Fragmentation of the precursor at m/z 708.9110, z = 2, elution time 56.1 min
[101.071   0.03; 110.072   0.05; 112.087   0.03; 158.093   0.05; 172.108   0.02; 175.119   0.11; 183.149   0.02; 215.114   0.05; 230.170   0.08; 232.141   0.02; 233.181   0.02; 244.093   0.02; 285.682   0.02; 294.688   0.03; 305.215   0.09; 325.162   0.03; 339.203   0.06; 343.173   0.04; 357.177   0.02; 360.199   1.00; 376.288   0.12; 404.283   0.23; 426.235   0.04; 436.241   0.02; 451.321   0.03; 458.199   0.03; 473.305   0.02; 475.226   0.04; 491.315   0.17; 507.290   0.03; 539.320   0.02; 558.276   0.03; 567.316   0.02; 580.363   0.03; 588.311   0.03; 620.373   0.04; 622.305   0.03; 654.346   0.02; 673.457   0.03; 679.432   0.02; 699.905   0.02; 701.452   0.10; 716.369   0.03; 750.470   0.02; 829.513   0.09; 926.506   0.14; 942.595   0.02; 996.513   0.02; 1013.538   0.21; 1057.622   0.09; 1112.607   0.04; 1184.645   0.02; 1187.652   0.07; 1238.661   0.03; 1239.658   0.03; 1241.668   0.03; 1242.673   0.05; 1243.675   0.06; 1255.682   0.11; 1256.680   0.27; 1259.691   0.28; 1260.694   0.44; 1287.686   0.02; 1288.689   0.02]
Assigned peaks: y(1) +R at 175.119, y(2) +G at 232.141, y(4) +GA at 360.199, y(5) +D at 475.226, y(6) +I at 588.311, y(7) +Q at 716.369, y(9) +PI at 926.506, y(10) +S at 1013.538, b(1) +(+304.21)-V at 404.283, b(2) +S at 491.315, b(4) +PI at 701.452, b(5) +Q at 829.513, b(6) +I at 942.595, b(7) +D at 1057.622, y(1)-NH3 at 158.093, y(2)-NH3 at 215.114, y(4)-NH3 at 343.173, y(5)-NH3 at 458.199, y(10)-NH3 at 996.513, b(2)-H2O at 473.305, a(1) at 376.288, a(4) at 673.457, precursor-H2O^2 at 699.905, internal DGA at 244.093, internal PIQ at 339.203, internal QID at 357.177, internal SPIQ at 426.235, internal PIQID at 567.316, imm Q at 101.071, imm R-NH3 at 112.087, tag ion at 305.215
Interpretation: (+304.21)-VSPIQIDGAGR - confident
PTMs: a TMTpro tag on the N-terminus; Mass error: +1.2 ppm; Explained intensity: 60%; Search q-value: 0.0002; Source protein: Torsin-1A-interacting protein 2 (TOR1AIP2, Q8NFQ8); Residues: 325-335; Neutral mass: 1415.807 Da; Stretches of unproven order: P3-I4, G8-A9

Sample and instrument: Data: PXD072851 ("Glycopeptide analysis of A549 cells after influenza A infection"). Recorded for this sample: organism: Homo sapiens; influenza A virus; strain: A549; material: cells; fraction: F13. Peptides were generated by digestion with trypsin. Peptide fragmentation: HCD.